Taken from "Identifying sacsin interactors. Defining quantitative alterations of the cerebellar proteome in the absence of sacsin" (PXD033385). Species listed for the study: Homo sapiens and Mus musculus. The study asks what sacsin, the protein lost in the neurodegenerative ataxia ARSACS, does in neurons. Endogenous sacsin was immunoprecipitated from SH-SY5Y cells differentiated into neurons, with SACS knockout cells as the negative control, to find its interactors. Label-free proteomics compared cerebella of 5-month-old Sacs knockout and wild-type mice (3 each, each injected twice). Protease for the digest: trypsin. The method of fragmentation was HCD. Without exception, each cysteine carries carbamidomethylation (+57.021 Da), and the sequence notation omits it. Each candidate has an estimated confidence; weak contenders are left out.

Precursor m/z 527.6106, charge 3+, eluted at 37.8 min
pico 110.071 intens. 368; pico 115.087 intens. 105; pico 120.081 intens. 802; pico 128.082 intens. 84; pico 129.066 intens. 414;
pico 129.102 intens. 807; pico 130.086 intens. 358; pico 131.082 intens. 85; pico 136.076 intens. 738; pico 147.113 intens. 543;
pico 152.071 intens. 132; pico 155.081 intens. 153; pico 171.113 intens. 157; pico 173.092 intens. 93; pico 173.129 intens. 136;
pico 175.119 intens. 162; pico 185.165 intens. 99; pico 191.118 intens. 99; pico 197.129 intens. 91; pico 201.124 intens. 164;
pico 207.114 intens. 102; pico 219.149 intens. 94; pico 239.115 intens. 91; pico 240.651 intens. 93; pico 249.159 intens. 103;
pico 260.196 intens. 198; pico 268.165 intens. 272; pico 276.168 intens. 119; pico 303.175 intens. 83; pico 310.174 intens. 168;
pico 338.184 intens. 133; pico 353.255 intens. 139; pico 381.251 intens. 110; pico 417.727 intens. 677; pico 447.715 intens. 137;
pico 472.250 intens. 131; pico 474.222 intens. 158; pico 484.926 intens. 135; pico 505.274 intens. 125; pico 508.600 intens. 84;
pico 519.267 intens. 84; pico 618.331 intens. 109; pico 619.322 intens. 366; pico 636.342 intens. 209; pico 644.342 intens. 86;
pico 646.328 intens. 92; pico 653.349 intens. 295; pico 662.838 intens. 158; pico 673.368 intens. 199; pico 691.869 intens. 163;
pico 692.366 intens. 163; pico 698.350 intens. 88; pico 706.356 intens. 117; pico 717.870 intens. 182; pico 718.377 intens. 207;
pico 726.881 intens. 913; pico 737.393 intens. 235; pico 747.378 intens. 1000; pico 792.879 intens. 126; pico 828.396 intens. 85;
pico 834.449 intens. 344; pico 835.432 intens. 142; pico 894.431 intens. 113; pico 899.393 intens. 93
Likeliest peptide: GAFSRLDPTGRFEK (confidence 0.99)
Modifications: none
Calculated mass: 1579.8107 Da
Precursor mass error: -0.5 ppm
Share of listed intensity explained: 50%
Bonds covered: 7 of 13
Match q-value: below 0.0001
Measured neutral mass: 1579.810 Da
Residues whose order the peaks leave open: F3-R5, L6-D7, G10-E13
Peak assignments:
pico 110.071 intens. 368 [unassigned]; pico 115.087 intens. 105 [unassigned]; pico 120.081 intens. 802 [Imm-F]; pico 128.082 intens. 84 [unassigned]; pico 129.066 intens. 414 [b2];
pico 129.102 intens. 807 [y1-H2O]; pico 130.086 intens. 358 [y1-NH3]; pico 131.082 intens. 85 [unassigned]; pico 136.076 intens. 738 [unassigned]; pico 147.113 intens. 543 [y1];
pico 152.071 intens. 132 [unassigned]; pico 155.081 intens. 153 [unassigned]; pico 171.113 intens. 157 [unassigned]; pico 173.092 intens. 93 [unassigned]; pico 173.129 intens. 136 [unassigned];
pico 175.119 intens. 162 [unassigned]; pico 185.165 intens. 99 [unassigned]; pico 191.118 intens. 99 [unassigned]; pico 197.129 intens. 91 [unassigned]; pico 201.124 intens. 164 [unassigned];
pico 207.114 intens. 102 [unassigned]; pico 219.149 intens. 94 [unassigned]; pico 239.115 intens. 91 [unassigned]; pico 240.651 intens. 93 [unassigned]; pico 249.159 intens. 103 [unassigned];
pico 260.196 intens. 198 [unassigned]; pico 268.165 intens. 272 [unassigned]; pico 276.168 intens. 119 [unassigned]; pico 303.175 intens. 83 [unassigned]; pico 310.174 intens. 168 [unassigned];
pico 338.184 intens. 133 [unassigned]; pico 353.255 intens. 139 [unassigned]; pico 381.251 intens. 110 [unassigned]; pico 417.727 intens. 677 [y7(2+)]; pico 447.715 intens. 137 [unassigned];
pico 472.250 intens. 131 [internal SRLD]; pico 474.222 intens. 158 [unassigned]; pico 484.926 intens. 135 [y12(3+)]; pico 505.274 intens. 125 [unassigned]; pico 508.600 intens. 84 [y13(3+)];
pico 519.267 intens. 84 [b5]; pico 618.331 intens. 109 [y5-H2O]; pico 619.322 intens. 366 [y5-NH3]; pico 636.342 intens. 209 [y5]; pico 644.342 intens. 86 [unassigned];
pico 646.328 intens. 92 [unassigned]; pico 653.349 intens. 295 [unassigned]; pico 662.838 intens. 158 [unassigned]; pico 673.368 intens. 199 [unassigned]; pico 691.869 intens. 163 [unassigned];
pico 692.366 intens. 163 [unassigned]; pico 698.350 intens. 88 [unassigned]; pico 706.356 intens. 117 [unassigned]; pico 717.870 intens. 182 [unassigned]; pico 718.377 intens. 207 [unassigned];
pico 726.881 intens. 913 [y12(2+)]; pico 737.393 intens. 235 [y6]; pico 747.378 intens. 1000 [b7]; pico 792.879 intens. 126 [unassigned]; pico 828.396 intens. 85 [unassigned];
pico 834.449 intens. 344 [y7]; pico 835.432 intens. 142 [unassigned]; pico 894.431 intens. 113 [unassigned]; pico 899.393 intens. 93 [unassigned]